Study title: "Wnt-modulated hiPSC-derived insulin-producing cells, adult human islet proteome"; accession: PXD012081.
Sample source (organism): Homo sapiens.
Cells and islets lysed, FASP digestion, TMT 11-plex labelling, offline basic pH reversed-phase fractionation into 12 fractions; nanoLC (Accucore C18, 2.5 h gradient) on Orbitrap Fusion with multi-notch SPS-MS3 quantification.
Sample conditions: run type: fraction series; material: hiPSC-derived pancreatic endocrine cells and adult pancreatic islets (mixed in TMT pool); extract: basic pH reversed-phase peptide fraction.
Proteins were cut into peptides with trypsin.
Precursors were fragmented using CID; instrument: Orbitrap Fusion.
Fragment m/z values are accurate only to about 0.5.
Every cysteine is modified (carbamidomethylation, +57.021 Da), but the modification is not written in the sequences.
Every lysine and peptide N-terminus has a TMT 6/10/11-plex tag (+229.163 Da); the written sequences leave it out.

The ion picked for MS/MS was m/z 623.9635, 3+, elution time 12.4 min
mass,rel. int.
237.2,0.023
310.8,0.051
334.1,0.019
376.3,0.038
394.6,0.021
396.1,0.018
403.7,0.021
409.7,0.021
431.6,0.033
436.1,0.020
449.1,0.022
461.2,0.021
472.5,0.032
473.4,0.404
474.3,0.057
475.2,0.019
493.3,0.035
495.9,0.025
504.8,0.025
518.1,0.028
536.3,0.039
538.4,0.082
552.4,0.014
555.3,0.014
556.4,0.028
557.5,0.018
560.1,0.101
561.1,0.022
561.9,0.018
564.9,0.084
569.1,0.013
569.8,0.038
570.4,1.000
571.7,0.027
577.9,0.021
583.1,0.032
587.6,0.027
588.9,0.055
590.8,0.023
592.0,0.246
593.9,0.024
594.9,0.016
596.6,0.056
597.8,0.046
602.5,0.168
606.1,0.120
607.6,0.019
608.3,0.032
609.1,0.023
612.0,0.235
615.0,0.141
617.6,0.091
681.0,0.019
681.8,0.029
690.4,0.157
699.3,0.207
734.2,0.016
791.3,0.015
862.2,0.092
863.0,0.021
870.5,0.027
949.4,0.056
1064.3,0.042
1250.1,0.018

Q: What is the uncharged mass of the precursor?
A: First m/z − 1.00728, then × 3: 1868.869 Da.

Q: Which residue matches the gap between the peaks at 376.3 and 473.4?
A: Observed 97.1, residue mass 97.1, matched to proline (P).

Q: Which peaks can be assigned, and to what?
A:
* 376.3 = y(1)
* 473.4 = y(2)
* 403.7 = y(5)++
* 461.2 = y(6)++
* 504.8 = y(7)++
* 862.2 = b(6)
* 431.6 = b(6)++
* 949.4 = b(7)
* 1064.3 = b(8)
* 699.3 = b(11)++
* 560.1 = y(9)-H2O++ or y(9)-NH3++
* 690.4 = y(11)++ or b(11)-H2O++
* 474.3 = y(2) 13C
* 863.0 = b(6) 13C

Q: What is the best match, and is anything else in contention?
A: NM(+15.99)QDGASDGEM(+15.99)PK, 0.99

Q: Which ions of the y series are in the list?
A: y1, y2, y5, y6 and y7.

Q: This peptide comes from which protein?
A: Katanin p60 ATPase-containing subunit A-like 1 (KATNAL1, Q9BW62), residues 168 to 180.

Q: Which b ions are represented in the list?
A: b6, b7, b8 and b11.

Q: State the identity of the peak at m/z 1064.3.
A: That's b(8) at m/z 1064.3, in other words the first 8 residues (NMQDGASD), charge 1+.